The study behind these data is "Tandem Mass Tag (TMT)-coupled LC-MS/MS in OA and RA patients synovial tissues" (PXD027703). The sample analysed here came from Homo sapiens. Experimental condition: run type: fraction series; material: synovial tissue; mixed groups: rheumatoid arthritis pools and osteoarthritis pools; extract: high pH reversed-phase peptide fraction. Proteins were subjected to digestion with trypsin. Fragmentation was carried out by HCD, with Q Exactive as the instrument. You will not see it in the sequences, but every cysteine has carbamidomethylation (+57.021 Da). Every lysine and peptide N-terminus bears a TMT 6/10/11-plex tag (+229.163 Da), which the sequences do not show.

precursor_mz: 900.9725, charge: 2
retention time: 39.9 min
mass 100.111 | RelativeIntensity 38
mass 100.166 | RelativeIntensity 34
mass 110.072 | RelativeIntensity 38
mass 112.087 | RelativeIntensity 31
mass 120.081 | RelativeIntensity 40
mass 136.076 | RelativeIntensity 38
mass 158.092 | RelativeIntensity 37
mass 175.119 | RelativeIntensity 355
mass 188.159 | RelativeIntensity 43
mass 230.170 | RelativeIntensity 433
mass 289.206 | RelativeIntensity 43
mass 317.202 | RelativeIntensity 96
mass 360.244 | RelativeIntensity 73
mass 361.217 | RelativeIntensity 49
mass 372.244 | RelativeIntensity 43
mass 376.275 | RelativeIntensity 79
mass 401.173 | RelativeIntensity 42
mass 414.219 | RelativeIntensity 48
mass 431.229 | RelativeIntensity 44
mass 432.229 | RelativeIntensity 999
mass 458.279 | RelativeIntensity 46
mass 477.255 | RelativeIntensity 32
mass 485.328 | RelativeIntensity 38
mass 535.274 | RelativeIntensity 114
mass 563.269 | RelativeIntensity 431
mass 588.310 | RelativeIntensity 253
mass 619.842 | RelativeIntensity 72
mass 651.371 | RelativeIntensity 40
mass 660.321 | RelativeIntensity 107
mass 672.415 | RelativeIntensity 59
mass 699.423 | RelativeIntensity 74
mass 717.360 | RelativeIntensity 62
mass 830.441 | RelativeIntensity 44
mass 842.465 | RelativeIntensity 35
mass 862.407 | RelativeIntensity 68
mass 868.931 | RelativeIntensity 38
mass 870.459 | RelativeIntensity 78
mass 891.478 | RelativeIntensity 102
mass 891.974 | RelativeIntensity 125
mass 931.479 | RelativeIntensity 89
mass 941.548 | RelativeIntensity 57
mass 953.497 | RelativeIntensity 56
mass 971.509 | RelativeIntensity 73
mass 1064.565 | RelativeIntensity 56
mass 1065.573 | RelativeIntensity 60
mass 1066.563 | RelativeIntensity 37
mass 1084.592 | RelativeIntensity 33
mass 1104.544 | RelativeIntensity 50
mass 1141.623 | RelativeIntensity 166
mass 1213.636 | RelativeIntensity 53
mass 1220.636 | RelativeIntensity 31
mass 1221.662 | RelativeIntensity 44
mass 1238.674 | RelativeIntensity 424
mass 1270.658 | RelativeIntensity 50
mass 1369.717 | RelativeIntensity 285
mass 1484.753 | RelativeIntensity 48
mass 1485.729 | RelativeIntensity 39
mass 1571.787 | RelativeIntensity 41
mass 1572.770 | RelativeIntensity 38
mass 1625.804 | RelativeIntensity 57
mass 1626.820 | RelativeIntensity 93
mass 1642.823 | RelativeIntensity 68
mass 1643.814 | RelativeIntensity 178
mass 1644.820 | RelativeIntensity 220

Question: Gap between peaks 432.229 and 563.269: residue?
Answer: The gap amounts to 131.040; the matching residue is methionine (M) at residue mass 131.040.

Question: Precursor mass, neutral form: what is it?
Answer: In daltons, 1799.930, from (m/z − 1.00728) × 2.

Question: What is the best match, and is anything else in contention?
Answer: SDMPPLTLEGIQDR
Posterior probability: 0.99

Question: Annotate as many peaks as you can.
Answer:
| m/z | ion |
|---|---|
| 432.229 | b2 |
| 230.170 | whole tag |
| 563.269 | b3 |
| 1238.674 | y11 |
| 175.119 | y1 |
| 1369.717 | y12 |
| 588.310 | y5 |
| 1141.623 | y10 |
| 891.974 | precursor-H2O(2+) |
| 535.274 | a3 |
| 660.321 | b4 |
| 317.202 | b1 |
| 1626.820 | b13 |
| 931.479 | y8 |
| 870.459 | b6 |
| 971.509 | b7 |
| 619.842 | y11(2+) |
| 953.497 | b7-H2O |
| 1213.636 | b9 |
| 1270.658 | b10 |
| 1484.753 | y13 |
| 414.219 | b2-H2O |
| 830.441 | y7 |
| 289.206 | a1 |
| 651.371 | internal-PPLTLE |
| 158.092 | y1-NH3 |
| 842.465 | a6 |
| 1084.592 | b8 |
| 112.087 | imm R-NH3 |

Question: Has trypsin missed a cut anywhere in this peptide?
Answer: No site was missed.